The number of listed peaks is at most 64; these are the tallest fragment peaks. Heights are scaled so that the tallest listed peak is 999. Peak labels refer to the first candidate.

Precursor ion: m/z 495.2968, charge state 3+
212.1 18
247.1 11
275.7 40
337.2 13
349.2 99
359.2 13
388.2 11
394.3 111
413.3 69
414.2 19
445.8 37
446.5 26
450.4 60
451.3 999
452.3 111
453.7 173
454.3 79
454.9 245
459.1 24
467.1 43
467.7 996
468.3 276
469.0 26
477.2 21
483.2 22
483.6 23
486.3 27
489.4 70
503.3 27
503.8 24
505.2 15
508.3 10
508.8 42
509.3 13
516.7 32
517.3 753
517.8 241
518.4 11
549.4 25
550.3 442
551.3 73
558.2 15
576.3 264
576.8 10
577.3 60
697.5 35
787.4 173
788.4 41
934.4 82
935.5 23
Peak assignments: y(2)²⁺ at 275.7 | y(3)²⁺ at 349.2 | b(5)²⁺ at 394.3 | y(1) at 451.3 | y(1) M+1 at 452.3 | y(5)²⁺ at 454.9 | b(6)²⁺ at 467.7 | b(7)²⁺ at 517.3 | y(2) at 550.3 | y(2) M+1 at 551.3 | b(3) at 576.3 | y(3) at 697.5 | b(5) at 787.4 | b(5) M+1 at 788.4 | b(6) at 934.4 | b(6) M+1 at 935.5
Top hit: (+304.21)-AEAPNFVK(+304.21)
Posterior probability: 0.99
Mods: a TMTpro tag on the N-terminus and a TMTpro tag on K8
Molecular formula: C56[13C]14H112N12[15N]4O18
Calculated mass: 1482.8692 Da
Share of listed intensity explained: 74%
Cleavages seen: 4 of 7
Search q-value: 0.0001
Neutral mass: 1482.869 Da

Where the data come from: The sample is from Streptomyces formicae. The sample: material: whole-cell biomass; medium: SFM agar; time: 5 days growth. Proteins were cut into peptides with trypsin. Spectra were acquired by CID fragmentation; the instrument was Orbitrap Eclipse. Fragment masses are of low resolution, good to about 0.5 m/z.